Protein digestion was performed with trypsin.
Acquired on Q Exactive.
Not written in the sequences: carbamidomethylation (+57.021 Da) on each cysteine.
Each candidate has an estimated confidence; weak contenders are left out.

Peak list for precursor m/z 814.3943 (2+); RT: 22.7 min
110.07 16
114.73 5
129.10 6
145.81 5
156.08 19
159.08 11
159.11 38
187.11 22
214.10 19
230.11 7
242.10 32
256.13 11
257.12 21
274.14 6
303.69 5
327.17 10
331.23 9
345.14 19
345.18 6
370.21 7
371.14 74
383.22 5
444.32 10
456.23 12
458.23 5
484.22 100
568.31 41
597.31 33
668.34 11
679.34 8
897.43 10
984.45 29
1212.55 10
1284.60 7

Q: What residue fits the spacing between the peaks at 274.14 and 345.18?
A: That is a gap of 71.04, so it matches alanine (A) (residue mass 71.04).

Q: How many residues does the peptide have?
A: A total of 16 residues.

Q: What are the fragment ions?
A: 110.07 [imm. H], 156.08 [y1], 159.08 [internal SA], 159.11 [a2], 187.11 [b2], 230.11 [internal SAA], 256.13 [b3-H2O], 257.12 [y2], 274.14 [b3], 327.17 [b4-H2O], 345.14 [internal SAAD], 345.18 [b4], 370.21 [y3], 568.31 [y5], 679.34 [y6-H2O], 897.43 [y8], 984.45 [y9]

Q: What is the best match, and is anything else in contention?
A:
* SVSAADLSEAEPTLTH (0.99)

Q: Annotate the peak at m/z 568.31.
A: Ion: y5. m/z: 568.31. Corresponds to the last 5 residues (PTLTH), charge 1+.

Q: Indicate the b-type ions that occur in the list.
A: b2, b3 and b4.

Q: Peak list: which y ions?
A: y1, y2, y3, y5, y8 and y9.